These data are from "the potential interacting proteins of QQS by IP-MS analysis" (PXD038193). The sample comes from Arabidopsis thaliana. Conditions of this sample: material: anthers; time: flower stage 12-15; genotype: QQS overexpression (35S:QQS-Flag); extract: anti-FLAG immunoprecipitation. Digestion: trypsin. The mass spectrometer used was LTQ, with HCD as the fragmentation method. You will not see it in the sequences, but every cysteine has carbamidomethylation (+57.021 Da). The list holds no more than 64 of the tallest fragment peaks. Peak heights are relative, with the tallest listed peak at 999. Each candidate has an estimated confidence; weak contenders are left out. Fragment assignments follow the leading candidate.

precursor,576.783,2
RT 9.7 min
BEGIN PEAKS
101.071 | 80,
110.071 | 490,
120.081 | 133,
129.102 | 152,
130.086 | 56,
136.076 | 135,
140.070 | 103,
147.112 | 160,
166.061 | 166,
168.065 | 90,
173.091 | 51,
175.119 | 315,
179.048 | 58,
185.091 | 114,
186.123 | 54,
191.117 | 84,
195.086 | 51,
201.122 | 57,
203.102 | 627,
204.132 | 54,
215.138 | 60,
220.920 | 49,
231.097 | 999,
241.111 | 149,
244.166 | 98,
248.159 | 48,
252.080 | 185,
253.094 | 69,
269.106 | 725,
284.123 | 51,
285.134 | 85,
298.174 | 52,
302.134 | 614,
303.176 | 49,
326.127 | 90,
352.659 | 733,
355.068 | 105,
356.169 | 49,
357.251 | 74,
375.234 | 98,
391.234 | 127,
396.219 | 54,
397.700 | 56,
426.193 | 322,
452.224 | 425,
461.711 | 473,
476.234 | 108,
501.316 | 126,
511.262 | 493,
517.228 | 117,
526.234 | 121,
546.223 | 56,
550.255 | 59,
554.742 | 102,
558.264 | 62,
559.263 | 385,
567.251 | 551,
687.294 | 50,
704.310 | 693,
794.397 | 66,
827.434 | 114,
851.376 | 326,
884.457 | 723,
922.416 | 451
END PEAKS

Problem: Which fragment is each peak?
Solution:
175.12: y1
303.18: y3
501.32: y5
827.43: y9
884.46: y10
511.26: y11(2+)
269.11: b2
326.13: b3
241.11: a2
110.07: immonium H

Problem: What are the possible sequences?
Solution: MHGGGPDVVAGR
Reliability: 99%

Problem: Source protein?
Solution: Formate--tetrahydrofolate ligase (THFS, Q9SPK5), residues 405 to 416; the same sequence is also encoded elsewhere (other genes: 3).